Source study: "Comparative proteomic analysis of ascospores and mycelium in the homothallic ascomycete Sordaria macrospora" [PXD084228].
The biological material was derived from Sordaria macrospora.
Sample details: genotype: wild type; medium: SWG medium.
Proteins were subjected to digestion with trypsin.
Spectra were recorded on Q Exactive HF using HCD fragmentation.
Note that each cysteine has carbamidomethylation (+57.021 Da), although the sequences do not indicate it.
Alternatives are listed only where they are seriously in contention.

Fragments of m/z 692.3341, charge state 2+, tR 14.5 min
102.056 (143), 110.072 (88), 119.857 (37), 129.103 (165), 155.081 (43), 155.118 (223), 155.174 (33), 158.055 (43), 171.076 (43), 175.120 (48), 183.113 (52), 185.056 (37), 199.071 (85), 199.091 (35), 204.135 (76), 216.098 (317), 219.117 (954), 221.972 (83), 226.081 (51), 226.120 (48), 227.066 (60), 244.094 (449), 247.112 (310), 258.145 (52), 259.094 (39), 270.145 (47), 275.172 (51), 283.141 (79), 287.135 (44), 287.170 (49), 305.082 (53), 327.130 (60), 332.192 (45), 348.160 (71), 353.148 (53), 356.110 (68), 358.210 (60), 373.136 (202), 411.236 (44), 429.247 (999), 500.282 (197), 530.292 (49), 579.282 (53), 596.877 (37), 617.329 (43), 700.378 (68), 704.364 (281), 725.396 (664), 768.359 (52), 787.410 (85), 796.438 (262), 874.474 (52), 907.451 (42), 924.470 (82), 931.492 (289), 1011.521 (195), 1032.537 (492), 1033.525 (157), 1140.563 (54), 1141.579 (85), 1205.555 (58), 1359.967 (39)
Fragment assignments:
m/z 275.172: y2
m/z 332.192: y3
m/z 429.247: y4
m/z 500.282: y5
m/z 725.396: y7
m/z 796.438: y8
m/z 1011.521: y10
m/z 1140.563: y11
m/z 244.094: b2
m/z 373.136: b3
m/z 129.103: y1-H2O
m/z 258.145: y2-NH3
m/z 411.236: y4-H2O
m/z 226.081: b2-H2O
m/z 227.066: b2-NH3
m/z 356.110: b3-NH3
m/z 216.098: a2
m/z 155.081: internal PG
m/z 226.120: internal PQ
m/z 259.094: internal EE
m/z 283.141: internal PGQ
m/z 287.135: internal SQA
m/z 102.056: immonium E
Suggested sequence: NEESQAPQAPGQK
Match confidence: 0.99
Mods: none
Matched intensity: 49%
Bond coverage: 8 of 12
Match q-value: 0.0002
Species: Sordaria macrospora
Measured neutral mass: 1382.654 Da